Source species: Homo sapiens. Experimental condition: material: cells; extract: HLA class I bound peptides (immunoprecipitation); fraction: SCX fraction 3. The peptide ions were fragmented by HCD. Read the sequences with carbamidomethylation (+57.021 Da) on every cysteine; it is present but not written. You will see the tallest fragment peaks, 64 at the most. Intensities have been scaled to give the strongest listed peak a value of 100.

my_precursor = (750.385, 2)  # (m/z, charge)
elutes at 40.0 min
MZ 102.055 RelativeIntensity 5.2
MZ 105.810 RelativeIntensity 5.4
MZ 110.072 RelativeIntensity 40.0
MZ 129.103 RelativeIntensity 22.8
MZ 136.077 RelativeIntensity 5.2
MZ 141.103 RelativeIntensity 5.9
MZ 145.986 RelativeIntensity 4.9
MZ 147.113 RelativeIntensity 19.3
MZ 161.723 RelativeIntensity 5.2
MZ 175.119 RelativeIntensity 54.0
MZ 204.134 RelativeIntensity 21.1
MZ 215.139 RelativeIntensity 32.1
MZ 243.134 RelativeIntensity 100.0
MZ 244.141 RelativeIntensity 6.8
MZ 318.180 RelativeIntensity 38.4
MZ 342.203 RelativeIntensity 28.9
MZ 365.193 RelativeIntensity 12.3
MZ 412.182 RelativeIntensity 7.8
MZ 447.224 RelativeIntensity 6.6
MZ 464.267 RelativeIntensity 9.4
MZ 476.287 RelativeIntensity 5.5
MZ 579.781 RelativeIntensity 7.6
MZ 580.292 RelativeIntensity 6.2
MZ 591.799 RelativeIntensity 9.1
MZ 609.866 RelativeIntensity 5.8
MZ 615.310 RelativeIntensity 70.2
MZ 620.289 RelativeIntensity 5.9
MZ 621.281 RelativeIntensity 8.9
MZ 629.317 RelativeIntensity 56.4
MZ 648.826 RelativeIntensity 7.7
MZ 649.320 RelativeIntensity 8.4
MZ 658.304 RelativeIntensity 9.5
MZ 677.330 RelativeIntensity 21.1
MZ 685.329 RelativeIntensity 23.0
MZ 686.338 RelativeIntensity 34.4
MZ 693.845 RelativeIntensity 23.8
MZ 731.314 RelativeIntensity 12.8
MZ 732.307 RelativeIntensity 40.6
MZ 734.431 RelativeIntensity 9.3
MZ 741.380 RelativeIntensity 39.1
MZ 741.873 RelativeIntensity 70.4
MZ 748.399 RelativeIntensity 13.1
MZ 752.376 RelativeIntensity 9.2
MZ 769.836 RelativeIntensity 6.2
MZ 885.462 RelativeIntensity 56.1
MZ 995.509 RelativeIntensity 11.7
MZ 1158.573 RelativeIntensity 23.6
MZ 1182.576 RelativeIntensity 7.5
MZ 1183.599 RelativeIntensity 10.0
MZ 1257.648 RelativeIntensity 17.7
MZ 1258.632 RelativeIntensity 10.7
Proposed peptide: IQ[Deamidated]VYSRHPAENGK
Confidence: 99%
Modifications: deamidation on Q2
Calculated monoisotopic mass: 1498.7528 Da
Share of listed intensity explained: 75%
Residues whose order the peaks leave open: S5-R6, P8-A9
Identified fragments:
imm. E: 102.055
imm. H: 110.072
y1-H2O: 129.103
imm. Y: 136.077
y1: 147.113
y2: 204.134
a2: 215.139
b2: 243.134
internal-SR: 244.141
y3: 318.180
b3: 342.203
internal-PAEN: 412.182
y4: 447.224
y10 2+: 579.781
b10 2+: 591.799
y6: 615.310
y11 2+: 629.317
b11 2+: 648.826
b12 2+: 677.330
y12-NH3 2+: 685.329
y12 2+: 693.845
precursor-H2O 2+: 741.380
precursor-NH3 2+: 741.873
b6: 748.399
y7: 752.376
b7: 885.462
y9: 995.509
y10: 1158.573
b10: 1182.576
y11: 1257.648